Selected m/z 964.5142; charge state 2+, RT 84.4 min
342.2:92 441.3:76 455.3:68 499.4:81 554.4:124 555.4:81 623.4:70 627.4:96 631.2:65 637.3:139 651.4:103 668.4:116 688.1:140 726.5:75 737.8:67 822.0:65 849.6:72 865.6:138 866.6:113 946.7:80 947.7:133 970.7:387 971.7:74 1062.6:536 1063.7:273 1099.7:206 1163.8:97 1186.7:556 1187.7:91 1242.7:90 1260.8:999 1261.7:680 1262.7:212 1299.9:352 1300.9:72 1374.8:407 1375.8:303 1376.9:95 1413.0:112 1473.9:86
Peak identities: 637.3 y5, 1062.6 y9, 1163.8 y10 +T, 1260.8 y11 +P, 631.2 y11^2, 1374.8 y12 +N, 688.1 y12^2, 1473.9 y13 +V, 737.8 y13^2, 342.2 b3 +LID, 455.3 b4 +I, 554.4 b5 +V, 668.4 b6 +N, 866.6 b8 +PT, 1242.7 y11-H2O, 651.4 b6-NH3, 849.6 b8-NH3, 946.7 b9-NH3, 1063.7 y9 iso1, 1261.7 y11 iso1, 1375.8 y12 iso1
Peptide candidates: {"LIDIVNPTPQTVDSLM[+15.9949]R": "90%"}
Modified residues: oxidation on M16; Chemical formula: C83H142N22O28S; Calculated monoisotopic mass: 1927.0085 Da; Explained intensity: 61%; From protein: Small ribosomal subunit protein uS10 (rpsJ, A0A7V9ZA50); Protein positions: 73-89; Species: Thermaerobacillus caldiproteolyticus; Measured neutral mass: 1927.014 Da

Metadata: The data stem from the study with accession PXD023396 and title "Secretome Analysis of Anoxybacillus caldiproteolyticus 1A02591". Sample source (organism): Thermaerobacillus caldiproteolyticus. Experimental condition: strain: 1A02591; material: culture supernatant (secretome); medium: casein medium (0.3% casein, 0.2% yeast extract, artificial seawater, pH 7.5); time: 12 h growth at 55°C; extract: TCA/acetone precipitated proteins, trypsin digest; genome: JAEILW000000000. The enzyme used for digestion was trypsin. MS/MS on LTQ Orbitrap Elite, fragmentation by CID. Fragment m/z values are accurate only to about 0.5.